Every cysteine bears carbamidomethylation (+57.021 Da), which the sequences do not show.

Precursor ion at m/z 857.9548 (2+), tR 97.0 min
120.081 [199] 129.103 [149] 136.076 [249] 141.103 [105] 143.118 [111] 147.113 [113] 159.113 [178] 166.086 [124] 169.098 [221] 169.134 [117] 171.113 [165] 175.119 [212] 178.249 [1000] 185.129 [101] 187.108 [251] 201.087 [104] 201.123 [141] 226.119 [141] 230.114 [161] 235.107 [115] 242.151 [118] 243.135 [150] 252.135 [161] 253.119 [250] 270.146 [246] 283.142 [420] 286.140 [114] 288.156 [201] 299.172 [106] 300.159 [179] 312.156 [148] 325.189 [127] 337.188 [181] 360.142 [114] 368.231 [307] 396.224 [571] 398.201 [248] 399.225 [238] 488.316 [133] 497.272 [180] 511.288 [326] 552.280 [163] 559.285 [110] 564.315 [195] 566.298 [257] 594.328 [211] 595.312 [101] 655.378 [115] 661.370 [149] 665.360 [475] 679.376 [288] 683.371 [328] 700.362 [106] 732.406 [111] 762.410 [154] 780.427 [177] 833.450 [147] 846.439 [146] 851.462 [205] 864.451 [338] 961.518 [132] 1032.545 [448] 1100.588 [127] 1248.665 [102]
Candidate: SVTPAGGIPAPATQLTSF, confident
PTMs: none | Error: +0.8 ppm | Intensity explained: 52% | Bonds covered: 9 of 17 | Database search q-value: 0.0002 | Protein's organism: Moorella thermoacetica | Neutral mass: 1713.895 Da | Peptide ends: one end was not made by the enzyme
Fragment matches: immonium F at 120.08, a2 at 159.11, y1 at 166.09, b2-H2O at 169.10, b2 at 187.11, internal PAG at 226.12, y2-H2O at 235.11, y2 at 253.12, b3-H2O at 270.15, internal PAGG at 283.14, b3 at 288.16, internal AGGI at 299.17, internal GGIP at 325.19, internal PAPA at 337.19, internal PAGGI at 396.22, internal PATQL at 511.29, b7-H2O at 552.28, internal PAPATQ at 566.30, y5 at 595.31, a8 at 655.38, b8-H2O at 665.36, b8 at 683.37, b9-H2O at 762.41, b9 at 780.43, b10-H2O at 833.45, y8-H2O at 846.44, b10 at 851.46, y8 at 864.45, y10 at 1032.55, b14 at 1248.67

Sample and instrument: The biological source of the sample is Moorella thermoacetica ATCC 39073. Sample conditions: strain: ATCC 39073. Proteins were digested with trypsin. Run on Orbitrap Fusion Lumos, fragmented with HCD.